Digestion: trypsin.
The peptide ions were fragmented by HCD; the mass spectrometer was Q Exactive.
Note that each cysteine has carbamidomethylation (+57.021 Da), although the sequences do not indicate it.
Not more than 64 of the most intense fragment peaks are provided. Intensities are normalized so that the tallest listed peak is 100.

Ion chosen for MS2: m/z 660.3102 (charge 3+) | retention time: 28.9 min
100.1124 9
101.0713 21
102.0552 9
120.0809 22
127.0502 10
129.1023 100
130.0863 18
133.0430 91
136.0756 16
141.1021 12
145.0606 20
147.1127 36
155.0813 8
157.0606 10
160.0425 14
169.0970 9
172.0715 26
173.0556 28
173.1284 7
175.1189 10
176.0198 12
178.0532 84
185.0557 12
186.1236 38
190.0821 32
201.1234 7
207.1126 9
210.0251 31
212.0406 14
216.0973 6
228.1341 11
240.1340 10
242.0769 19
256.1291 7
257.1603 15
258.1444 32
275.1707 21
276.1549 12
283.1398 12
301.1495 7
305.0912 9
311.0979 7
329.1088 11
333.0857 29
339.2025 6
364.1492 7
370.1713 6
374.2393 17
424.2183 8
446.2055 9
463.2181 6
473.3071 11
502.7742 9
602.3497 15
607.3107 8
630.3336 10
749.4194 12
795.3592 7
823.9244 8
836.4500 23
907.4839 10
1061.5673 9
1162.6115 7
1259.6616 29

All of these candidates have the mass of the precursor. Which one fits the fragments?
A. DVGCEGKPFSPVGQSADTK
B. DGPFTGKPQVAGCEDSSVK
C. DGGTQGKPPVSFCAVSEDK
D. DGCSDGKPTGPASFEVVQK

Option D. Looking at matched b and y ions, we get 1 for A, 2 for B, 2 for C and 16 for D.

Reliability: 0.99
Ion assignments:
y(1) 147.11
y(2) 275.17
y(3) 374.24
y(4) 473.31
y(5) 602.35
y(6) 749.42
y(7) 836.45
y(8) 907.48
y(9)^2+ 502.77
y(10) 1061.57
y(11) 1162.61
y(12) 1259.66
y(12)^2+ 630.33
y(16)^2+ 823.92
b(2) 173.06
b(3) 333.09
y(1)-H2O 129.10
y(1)-NH3 130.09
y(2)-H2O 257.16
y(2)-NH3 258.14
a(2) 145.06
a(3) 305.09
internal-PTG 256.13
internal-DGK 301.15
internal-SFE 364.15
internal-PTGPA 424.22
internal-SFEV 463.22
Q immonium 101.07
E immonium 102.06
F immonium 120.08
C(cam) immonium 133.04